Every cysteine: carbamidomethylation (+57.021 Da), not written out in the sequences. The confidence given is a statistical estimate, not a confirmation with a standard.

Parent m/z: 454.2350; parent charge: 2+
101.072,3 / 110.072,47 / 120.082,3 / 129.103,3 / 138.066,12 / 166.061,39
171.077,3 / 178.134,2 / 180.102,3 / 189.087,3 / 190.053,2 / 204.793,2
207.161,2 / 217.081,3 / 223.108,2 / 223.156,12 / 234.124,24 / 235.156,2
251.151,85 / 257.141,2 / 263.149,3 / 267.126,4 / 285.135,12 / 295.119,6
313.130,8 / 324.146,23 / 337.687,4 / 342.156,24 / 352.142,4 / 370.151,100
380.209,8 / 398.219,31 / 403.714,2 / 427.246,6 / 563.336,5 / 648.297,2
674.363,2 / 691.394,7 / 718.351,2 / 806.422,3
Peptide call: TDQYRPK - toss-up, 50%; else anything else - toss-up, 50%
Labelled peaks:
m/z 563.336: y4
m/z 691.394: y5
m/z 806.422: y6
m/z 403.714: y6++
m/z 217.081: b2
m/z 129.103: y1-H2O
m/z 674.363: y5-NH3
m/z 337.687: y5-NH3++
m/z 324.146: b5-NH3++
m/z 189.087: a2
m/z 101.072: immonium Q

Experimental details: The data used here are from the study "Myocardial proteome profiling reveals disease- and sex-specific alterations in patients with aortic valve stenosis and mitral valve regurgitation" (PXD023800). Sample source (organism): Homo sapiens. Digestion enzyme: trypsin. Fragmentation technique: HCD.